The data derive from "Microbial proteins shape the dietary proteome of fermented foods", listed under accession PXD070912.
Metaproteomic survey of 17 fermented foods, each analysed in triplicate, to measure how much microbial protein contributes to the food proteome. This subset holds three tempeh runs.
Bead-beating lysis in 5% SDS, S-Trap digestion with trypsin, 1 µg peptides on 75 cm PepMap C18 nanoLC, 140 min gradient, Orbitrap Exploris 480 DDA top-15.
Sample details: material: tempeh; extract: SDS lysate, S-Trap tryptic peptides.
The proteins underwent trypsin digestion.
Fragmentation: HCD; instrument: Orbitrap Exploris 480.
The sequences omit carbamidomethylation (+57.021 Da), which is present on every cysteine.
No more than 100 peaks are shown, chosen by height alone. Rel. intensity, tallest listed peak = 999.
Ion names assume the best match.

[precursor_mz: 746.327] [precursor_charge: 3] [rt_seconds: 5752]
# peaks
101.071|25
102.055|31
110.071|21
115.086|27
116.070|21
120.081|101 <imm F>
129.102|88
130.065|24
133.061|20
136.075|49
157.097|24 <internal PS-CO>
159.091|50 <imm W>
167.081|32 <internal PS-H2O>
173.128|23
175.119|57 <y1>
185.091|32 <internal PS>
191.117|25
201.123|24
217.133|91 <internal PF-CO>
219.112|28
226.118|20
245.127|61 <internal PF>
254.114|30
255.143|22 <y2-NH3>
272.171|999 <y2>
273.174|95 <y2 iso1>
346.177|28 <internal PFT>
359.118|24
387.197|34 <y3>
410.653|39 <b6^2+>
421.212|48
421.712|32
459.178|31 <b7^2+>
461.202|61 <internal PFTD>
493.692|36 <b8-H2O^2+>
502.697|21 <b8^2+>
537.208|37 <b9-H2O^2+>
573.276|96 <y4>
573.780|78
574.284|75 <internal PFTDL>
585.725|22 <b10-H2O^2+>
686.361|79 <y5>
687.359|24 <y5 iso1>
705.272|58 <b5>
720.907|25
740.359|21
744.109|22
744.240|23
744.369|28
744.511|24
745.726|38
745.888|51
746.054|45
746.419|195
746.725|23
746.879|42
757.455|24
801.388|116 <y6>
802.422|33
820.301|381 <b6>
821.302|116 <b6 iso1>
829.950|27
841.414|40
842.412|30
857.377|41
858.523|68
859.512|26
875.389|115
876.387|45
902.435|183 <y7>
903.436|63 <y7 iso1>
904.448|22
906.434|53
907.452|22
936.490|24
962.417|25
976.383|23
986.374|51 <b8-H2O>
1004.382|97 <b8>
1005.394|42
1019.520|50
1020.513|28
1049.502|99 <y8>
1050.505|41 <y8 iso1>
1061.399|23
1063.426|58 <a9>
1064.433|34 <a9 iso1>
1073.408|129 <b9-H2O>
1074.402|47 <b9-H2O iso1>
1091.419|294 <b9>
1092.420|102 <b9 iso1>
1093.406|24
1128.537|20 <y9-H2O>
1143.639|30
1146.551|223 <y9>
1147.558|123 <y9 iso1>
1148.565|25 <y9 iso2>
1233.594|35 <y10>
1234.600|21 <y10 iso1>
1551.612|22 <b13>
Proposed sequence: SRDWCDPSSPFTDLWDPR [very strong]
Modified residues: only the fixed ones | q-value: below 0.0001 | Order not fixed by the main ion series: S1-C5